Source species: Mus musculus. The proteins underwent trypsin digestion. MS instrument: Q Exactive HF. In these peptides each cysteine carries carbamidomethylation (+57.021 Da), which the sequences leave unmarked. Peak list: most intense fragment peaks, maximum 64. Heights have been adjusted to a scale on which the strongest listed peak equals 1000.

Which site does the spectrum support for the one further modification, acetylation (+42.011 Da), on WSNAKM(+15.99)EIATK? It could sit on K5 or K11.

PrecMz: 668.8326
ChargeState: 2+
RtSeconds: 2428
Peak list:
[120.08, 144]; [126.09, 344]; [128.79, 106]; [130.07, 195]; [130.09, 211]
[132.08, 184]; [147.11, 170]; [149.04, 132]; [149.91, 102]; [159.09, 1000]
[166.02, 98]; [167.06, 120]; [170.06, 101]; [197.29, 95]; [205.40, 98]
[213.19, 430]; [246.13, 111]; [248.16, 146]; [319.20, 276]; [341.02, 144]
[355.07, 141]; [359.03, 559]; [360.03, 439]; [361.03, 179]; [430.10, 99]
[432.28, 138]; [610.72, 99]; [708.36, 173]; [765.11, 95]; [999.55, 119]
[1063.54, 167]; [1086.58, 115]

The ions y1 at 147.11, y3 at 319.20 and y6 at 708.36 fit K5 and not K11. Modification site K5, peptide WSNAK(+42.01)M(+15.99)EIATK.

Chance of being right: 98%
Assignments:
159.09 → immonium W
126.09 → immonium K(ac)-17
319.20 → y3
130.09 → y1-17
708.36 → y6
147.11 → y1
1063.54 → y9
248.16 → y2
432.28 → y4
999.55 → y9-64
1086.58 → y10-64
246.13 → a2